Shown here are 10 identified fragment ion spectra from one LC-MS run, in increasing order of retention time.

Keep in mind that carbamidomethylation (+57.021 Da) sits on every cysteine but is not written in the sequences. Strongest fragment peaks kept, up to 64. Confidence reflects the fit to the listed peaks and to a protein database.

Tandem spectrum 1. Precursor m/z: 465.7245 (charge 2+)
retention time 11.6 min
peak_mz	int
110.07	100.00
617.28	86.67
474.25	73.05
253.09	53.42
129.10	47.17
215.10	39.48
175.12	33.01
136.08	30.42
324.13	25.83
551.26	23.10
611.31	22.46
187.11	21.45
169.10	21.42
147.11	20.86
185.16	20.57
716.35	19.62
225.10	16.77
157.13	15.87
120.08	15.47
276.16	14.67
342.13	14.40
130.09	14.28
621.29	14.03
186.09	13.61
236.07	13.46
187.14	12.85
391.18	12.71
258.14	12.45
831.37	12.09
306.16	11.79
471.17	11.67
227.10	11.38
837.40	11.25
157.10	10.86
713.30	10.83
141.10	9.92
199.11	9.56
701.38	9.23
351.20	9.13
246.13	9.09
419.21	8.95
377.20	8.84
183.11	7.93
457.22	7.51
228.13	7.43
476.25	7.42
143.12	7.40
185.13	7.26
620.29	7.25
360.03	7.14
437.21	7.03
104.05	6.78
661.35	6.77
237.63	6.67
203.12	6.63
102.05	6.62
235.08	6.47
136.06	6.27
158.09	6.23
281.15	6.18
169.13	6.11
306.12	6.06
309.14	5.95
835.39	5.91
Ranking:
1. VDVPEDEK - high
Monoisotopic mass: 929.4342 Da
Explained intensity: 31%
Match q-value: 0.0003
Annotation:
y1 147.11
y2 276.16
y3 391.18
y5 617.28
y5++ 309.14
y6 716.35
y7 831.37
b2 215.10
y1-H2O 129.10
y1-NH3 130.09
y2-H2O 258.14
a2 187.11
internal PED 342.13
internal PEDE 471.17
Imm-E 102.05

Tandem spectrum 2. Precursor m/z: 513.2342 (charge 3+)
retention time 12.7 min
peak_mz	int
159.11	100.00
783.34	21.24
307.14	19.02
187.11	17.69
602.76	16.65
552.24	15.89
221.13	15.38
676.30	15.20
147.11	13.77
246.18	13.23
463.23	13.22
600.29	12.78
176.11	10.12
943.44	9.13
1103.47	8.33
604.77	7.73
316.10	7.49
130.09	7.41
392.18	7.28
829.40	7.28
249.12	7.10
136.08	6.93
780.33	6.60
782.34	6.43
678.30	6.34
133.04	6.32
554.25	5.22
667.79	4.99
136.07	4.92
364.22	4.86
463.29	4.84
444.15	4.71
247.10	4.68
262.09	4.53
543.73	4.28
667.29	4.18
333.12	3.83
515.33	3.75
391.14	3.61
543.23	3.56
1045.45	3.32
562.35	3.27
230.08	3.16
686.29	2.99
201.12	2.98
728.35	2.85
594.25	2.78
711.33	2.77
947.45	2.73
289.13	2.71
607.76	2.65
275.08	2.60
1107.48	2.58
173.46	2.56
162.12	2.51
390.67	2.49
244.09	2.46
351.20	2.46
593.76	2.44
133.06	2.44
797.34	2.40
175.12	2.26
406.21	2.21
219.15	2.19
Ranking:
1. SVFTCNTQHGVCK - high
Monoisotopic mass: 1536.6813 Da
Explained intensity: 64%
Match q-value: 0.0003
Annotation:
y1 147.11
y2 307.14
y3 406.21
y4 463.23
y5 600.29
y6 728.35
y7 829.40
y8 943.44
y9 1103.47
y9++ 552.24
y10++ 602.76
y11++ 676.30
b2 187.11
y1-NH3 130.09
y2-H2O 289.13
y6-NH3 711.33
y9-NH3++ 543.73
y10-H2O++ 593.76
y10-NH3++ 594.25
y11-H2O++ 667.29
a2 159.11
internal FT-CO 221.13
internal FT 249.12
internal TC 262.09
internal CN 275.08
Imm-C(cam) 133.04
y11-H2O++ isotope 667.79

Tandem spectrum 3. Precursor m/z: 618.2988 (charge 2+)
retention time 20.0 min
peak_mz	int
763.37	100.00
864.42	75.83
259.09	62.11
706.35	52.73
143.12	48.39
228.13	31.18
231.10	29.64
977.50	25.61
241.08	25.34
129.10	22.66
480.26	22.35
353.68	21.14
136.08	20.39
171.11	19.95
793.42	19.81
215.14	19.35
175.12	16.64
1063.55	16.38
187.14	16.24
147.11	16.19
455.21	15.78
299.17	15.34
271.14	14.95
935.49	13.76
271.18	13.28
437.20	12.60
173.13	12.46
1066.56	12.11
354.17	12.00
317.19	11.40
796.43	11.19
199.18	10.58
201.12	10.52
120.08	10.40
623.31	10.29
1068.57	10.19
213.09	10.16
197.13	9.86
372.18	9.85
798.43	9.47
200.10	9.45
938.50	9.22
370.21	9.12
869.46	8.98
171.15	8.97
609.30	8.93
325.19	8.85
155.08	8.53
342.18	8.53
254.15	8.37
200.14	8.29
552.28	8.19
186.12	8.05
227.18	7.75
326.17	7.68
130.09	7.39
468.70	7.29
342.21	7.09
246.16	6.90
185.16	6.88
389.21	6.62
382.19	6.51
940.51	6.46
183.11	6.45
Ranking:
1. EELTGPEYAAR - high
Monoisotopic mass: 1234.5830 Da
Explained intensity: 53%
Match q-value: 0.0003
Annotation:
y1 175.12
y2 246.16
y3 317.19
y4 480.26
y5 609.30
y6 706.35
y6++ 353.68
y7 763.37
y7++ 382.19
y8 864.42
y9 977.50
b2 259.09
b3 372.18
b2-H2O 241.08
b3-H2O 354.17
b4-H2O 455.21
a2 231.10
internal GP 155.08
internal LT-CO 187.14
internal LT-H2O 197.13
internal LT 215.14
Imm-Y 136.08

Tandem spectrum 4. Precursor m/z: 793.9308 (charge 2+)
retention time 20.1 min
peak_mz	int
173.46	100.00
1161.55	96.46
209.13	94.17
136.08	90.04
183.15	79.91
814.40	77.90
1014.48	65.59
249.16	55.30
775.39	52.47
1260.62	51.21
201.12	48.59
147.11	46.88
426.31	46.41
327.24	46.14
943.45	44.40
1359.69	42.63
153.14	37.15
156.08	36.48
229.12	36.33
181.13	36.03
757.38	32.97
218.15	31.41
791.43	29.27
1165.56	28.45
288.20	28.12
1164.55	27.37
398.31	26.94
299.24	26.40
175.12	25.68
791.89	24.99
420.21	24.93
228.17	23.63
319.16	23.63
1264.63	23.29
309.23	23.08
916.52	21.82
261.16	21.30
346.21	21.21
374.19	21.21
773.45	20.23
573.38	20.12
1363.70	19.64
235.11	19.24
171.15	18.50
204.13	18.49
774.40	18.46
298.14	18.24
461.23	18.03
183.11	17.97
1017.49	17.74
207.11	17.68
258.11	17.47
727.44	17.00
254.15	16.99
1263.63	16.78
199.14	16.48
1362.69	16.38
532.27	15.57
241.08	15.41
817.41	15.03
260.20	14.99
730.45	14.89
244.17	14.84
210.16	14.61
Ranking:
1. KVVVFAEGPQADQAK - high
Monoisotopic mass: 1585.8464 Da
Explained intensity: 41%
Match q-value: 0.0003
Annotation:
y1 147.11
y2 218.15
y3 346.21
y4 461.23
y5 532.27
y7 757.38
y8 814.40
y9 943.45
y10 1014.48
y11 1161.55
y12 1260.62
y13 1359.69
b2 228.17
b3 327.24
b4 426.31
b5 573.38
b7 773.45
y2-NH3 201.12
b2-H2O 210.16
b3-H2O 309.23
a3 299.24
a4 398.31
internal AEG 258.11

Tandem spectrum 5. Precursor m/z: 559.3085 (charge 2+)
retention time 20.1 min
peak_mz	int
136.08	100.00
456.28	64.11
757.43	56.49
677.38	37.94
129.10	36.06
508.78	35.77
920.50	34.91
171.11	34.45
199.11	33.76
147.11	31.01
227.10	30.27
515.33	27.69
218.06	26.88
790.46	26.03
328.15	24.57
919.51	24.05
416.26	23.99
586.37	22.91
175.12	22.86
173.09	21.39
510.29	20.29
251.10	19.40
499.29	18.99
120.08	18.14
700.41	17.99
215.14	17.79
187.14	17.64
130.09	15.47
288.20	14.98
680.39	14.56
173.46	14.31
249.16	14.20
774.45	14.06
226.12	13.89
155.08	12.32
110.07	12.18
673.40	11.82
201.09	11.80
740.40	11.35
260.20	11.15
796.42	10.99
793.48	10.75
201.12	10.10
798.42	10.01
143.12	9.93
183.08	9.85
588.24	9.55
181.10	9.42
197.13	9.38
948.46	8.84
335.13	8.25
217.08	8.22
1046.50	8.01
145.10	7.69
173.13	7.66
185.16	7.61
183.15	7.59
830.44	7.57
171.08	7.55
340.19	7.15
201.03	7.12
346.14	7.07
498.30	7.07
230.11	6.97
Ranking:
1. TPEISTTQIK - high
Monoisotopic mass: 1116.6027 Da
Explained intensity: 27%
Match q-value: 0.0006
Annotation:
y1 147.11
y2 260.20
y6 677.38
y7 790.46
y8 919.51
y9++ 508.78
b2 199.11
b3 328.15
y1-H2O 129.10
y1-NH3 130.09
b2-H2O 181.10
a2 171.11
internal PEI 340.19

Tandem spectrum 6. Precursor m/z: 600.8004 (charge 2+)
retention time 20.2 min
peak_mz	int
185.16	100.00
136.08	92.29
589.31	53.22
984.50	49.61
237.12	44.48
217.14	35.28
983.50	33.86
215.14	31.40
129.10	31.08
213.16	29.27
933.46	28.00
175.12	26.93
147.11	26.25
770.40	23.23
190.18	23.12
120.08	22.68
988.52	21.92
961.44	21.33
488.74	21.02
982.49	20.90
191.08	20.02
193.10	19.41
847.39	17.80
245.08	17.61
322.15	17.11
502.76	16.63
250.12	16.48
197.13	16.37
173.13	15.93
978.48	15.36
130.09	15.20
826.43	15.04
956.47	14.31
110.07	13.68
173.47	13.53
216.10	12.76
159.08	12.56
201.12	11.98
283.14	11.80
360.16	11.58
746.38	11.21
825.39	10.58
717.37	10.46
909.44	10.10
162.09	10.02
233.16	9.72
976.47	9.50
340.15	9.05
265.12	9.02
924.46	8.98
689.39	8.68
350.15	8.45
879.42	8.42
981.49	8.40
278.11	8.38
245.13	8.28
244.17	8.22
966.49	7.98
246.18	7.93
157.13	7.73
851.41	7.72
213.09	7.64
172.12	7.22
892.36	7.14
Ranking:
1. MLDAPVSGGEPK - fairly high
Monoisotopic mass: 1199.5856 Da
Explained intensity: 14%
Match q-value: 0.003
Annotation:
y1 147.11
y2 244.17
y8 770.40
y10 956.47
b2 245.13
b3 360.16
y1-H2O 129.10
y1-NH3 130.09
a2 217.14

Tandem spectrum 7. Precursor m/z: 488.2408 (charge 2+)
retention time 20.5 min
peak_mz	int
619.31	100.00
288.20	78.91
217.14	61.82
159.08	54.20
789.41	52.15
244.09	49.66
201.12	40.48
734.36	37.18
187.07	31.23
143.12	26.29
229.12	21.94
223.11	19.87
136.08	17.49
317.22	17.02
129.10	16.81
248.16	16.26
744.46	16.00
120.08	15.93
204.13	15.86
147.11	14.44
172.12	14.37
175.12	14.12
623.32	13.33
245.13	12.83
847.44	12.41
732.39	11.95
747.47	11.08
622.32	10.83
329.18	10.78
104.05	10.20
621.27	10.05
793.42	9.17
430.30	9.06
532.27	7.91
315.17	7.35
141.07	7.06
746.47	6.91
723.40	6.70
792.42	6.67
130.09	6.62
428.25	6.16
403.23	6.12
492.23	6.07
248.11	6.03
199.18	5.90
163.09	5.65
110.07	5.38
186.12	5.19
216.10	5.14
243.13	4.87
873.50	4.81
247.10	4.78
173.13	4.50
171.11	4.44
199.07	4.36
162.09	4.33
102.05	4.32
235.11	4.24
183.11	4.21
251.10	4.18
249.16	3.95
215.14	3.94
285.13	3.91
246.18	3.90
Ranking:
1. DAGISEDIR - high
Monoisotopic mass: 974.4669 Da
Explained intensity: 52%
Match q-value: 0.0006
Annotation:
y1 175.12
y2 288.20
y3 403.23
y4 532.27
y5 619.31
y6 732.39
y7 789.41
b2 187.07
b3 244.09
a2 159.08
a3 216.10
internal GI-CO 143.12
internal GI 171.11
internal IS-CO 173.13
internal IS-H2O 183.11
internal IS 201.12
internal DI 229.12
internal AGIS 329.18
Imm-E 102.05

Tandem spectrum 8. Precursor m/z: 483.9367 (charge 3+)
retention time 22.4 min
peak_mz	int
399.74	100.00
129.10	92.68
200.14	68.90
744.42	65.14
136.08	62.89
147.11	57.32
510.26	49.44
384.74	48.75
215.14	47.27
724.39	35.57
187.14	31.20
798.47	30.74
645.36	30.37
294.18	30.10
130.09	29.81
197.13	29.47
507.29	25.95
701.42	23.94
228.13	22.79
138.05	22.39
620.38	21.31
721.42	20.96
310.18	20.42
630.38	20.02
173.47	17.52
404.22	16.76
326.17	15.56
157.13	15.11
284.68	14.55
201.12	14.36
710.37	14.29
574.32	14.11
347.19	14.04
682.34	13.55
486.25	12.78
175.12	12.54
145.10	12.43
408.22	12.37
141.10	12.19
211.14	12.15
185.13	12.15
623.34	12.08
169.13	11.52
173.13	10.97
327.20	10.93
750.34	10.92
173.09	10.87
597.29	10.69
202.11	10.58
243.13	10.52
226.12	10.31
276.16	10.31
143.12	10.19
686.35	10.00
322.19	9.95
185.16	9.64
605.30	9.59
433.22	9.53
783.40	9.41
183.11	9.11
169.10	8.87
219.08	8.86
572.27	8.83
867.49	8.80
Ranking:
1. KLEDDKTIVNFK - fairly high
Monoisotopic mass: 1448.7875 Da
Explained intensity: 21%
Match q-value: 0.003
Annotation:
y1 147.11
y2 294.18
y3 408.22
y4 507.29
y5 620.38
y6 721.42
b4 486.25
y1-H2O 129.10
y1-NH3 130.09

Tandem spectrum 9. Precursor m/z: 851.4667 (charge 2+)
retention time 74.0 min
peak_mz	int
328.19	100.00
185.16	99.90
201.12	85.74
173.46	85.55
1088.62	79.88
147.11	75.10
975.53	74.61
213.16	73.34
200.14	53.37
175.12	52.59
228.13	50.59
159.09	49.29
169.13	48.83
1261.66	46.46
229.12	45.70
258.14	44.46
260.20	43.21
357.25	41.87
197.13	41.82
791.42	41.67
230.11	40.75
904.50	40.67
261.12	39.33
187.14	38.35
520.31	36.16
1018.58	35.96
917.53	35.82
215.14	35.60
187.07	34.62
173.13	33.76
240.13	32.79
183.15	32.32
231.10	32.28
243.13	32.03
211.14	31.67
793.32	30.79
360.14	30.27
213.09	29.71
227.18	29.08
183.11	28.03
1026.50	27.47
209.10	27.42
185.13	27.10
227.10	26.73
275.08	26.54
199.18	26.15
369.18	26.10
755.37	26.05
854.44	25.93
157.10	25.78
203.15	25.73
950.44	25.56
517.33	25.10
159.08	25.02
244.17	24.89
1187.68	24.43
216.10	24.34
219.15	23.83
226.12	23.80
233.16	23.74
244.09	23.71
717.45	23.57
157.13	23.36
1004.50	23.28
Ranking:
1. IVDIDQTAESISAVLK - high
Monoisotopic mass: 1700.9196 Da
Explained intensity: 25%
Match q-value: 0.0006
Annotation:
y1 147.11
y2 260.20
y5 517.33
y7 717.45
y9 917.53
y10 1018.58
y12 1261.66
b2 213.16
b3 328.19
a2 185.16
internal SAV-H2O 240.13
internal SAV 258.14

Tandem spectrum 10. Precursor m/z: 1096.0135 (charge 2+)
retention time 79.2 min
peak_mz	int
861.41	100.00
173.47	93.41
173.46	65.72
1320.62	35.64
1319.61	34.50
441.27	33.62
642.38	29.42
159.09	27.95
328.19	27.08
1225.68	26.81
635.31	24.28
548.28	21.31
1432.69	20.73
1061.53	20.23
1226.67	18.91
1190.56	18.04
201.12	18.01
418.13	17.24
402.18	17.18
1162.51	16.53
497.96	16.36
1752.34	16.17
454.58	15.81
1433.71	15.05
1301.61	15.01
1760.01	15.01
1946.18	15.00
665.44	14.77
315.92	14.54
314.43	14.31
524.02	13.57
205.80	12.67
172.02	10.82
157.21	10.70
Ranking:
1. QSWIDEIEESLPESPFER - fairly high
Monoisotopic mass: 2190.0117 Da
Explained intensity: 39%
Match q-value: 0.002
Annotation:
y4 548.28
y5 635.31
y7 861.41
y9 1061.53
y10 1190.56
y11 1319.61
y12 1432.69
b3 402.18
y11-H2O 1301.61
Imm-W 159.09
y11 isotope 1320.62

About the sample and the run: Digested with trypsin. Spectra were acquired by HCD fragmentation; the instrument was Orbitrap Fusion.